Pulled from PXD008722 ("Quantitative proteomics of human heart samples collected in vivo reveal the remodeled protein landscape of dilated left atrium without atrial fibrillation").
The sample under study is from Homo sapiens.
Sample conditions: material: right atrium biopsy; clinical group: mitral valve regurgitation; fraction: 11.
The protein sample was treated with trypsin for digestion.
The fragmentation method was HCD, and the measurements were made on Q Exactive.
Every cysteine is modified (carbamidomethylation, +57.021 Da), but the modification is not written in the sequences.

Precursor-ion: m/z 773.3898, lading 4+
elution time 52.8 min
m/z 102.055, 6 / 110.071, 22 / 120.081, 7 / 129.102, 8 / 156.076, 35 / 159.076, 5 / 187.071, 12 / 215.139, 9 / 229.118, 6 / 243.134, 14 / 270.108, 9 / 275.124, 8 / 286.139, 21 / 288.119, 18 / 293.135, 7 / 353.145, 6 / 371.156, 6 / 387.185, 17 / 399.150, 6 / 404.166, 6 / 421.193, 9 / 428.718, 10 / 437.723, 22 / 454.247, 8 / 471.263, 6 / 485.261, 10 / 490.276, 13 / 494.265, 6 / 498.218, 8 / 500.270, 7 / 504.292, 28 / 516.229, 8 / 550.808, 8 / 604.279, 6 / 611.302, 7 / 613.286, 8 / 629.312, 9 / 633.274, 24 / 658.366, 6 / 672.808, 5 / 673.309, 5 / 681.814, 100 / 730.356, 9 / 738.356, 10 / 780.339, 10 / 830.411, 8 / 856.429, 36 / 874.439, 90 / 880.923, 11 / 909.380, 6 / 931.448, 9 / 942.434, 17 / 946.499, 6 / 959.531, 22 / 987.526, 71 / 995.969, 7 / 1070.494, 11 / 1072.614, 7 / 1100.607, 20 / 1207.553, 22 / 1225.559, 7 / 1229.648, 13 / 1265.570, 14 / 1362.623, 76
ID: SRIFPGDTILETGEVIPPMKEFPDQHH
Confidence: 99%
PTMs: none | Calculated monoisotopic mass: 3089.5281 Da | Protein: NADH dehydrogenase [ubiquinone] 1 beta subcomplex subunit 6 (NDUFB6, O95139) | Organism: Homo sapiens
Peak annotations: [(102.055, "Imm-E"), (110.071, "Imm-H"), (120.081, "Imm-F"), (156.076, "y1"), (159.076, "int(TG)"), (187.071, "int(GE)"), (215.139, "int(TI)"), (229.118, "int(EV)"), (243.134, "int(LE)"), (270.108, "int(PGD)"), (275.124, "y2-H2O"), (286.139, "int(GEV)"), (288.119, "int(ETG)"), (293.135, "y2"), (371.156, "int(PGDT)"), (387.185, "int(GDTI)"), (404.166, "y3-NH3"), (421.193, "y3"), (428.718, "b8-H2O(2+)"), (437.723, "b8(2+)"), (454.247, "int(PPMK)"), (485.261, "b9-H2O(2+)"), (494.265, "b9(2+)"), (504.292, "b4"), (550.808, "b10(2+)"), (633.274, "y5"), (658.366, "b6"), (672.808, "y11-H2O(2+)"), (673.309, "y11-H2O(2+) iso1"), (681.814, "y11(2+)"), (730.356, "int(PPMKEF)"), (738.356, "y12(2+)"), (780.339, "y6"), (856.429, "b8-H2O"), (874.439, "b8"), (880.923, "y15(2+)"), (909.380, "y7"), (931.448, "y16(2+)"), (959.531, "a9"), (987.526, "b9"), (995.969, "y17(2+)"), (1072.614, "a10"), (1100.607, "b10"), (1229.648, "b11"), (1265.570, "y10"), (1362.623, "y11")]